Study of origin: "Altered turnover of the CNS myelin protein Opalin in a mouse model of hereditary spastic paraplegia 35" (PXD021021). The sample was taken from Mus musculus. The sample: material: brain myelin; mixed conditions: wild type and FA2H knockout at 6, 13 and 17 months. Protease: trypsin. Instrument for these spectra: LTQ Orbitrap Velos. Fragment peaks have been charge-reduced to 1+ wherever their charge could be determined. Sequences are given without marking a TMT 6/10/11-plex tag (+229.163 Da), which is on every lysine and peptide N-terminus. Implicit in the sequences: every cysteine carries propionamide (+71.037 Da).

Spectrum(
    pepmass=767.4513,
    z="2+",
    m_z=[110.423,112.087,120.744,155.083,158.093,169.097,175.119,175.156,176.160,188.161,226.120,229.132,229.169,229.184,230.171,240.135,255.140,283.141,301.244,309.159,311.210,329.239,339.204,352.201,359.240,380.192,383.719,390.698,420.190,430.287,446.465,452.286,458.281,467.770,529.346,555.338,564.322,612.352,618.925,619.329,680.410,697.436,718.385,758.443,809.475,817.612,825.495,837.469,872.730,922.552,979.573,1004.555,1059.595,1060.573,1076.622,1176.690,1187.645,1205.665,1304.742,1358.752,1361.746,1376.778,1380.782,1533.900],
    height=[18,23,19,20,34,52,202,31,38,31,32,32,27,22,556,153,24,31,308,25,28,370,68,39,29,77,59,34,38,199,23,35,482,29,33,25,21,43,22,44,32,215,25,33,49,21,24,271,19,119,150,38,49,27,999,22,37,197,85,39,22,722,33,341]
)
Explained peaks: {"1076.622": "y12", "230.171": "whole tag", "458.281": "b2", "329.239": "b1", "1533.900": "precursor", "301.244": "a1", "837.469": "b7", "697.436": "y7", "175.119": "y1", "430.287": "a2", "1205.665": "y13", "240.135": "APA internal", "979.573": "y11", "922.552": "y10", "380.192": "PGPGA internal", "339.204": "PAAV internal", "169.097": "AP internal", "809.475": "a7", "1059.595": "y12-NH3", "612.352": "b4", "1187.645": "y13-H2O", "452.286": "PAAVL internal", "158.093": "y1-NH3", "529.346": "y5", "758.443": "precursor-H2O^2", "680.410": "y7-NH3", "226.120": "PGA internal", "229.132": "y2-NH3", "283.141": "GPGA internal", "359.240": "y3", "555.338": "b3", "825.495": "y9", "112.087": "R-NH3 immonium", "155.083": "PG internal"}
Hits:
- VEPGPGAPAAVLAR (0.99)
Formula: C66[13C]4H117N18[15N]O19
Calculated monoisotopic mass: 1532.8878 Da
Bond coverage: 9 of 13
Measured neutral mass: 1532.888 Da
Order not shown by the fragments: G6-A7, P8-A9, A10-V11, L12-A13